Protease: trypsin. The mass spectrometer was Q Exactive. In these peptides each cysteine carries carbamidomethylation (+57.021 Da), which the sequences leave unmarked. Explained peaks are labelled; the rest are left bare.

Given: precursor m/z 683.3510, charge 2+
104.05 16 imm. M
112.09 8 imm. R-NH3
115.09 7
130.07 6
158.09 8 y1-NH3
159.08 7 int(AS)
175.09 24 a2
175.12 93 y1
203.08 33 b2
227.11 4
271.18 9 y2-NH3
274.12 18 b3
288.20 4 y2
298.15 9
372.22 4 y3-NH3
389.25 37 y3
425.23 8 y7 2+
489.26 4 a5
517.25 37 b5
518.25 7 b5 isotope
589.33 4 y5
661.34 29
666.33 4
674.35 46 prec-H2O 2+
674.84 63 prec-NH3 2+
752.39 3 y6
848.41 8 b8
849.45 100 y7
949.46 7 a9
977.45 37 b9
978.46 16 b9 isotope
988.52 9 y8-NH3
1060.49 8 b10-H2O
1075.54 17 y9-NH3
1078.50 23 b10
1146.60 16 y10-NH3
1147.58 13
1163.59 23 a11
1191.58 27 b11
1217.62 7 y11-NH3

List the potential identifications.
MAASRPYAETIR
Chance of being right: 99%

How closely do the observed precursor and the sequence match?
m/z calculated: 683.3508. Resulting error: +0.3 ppm.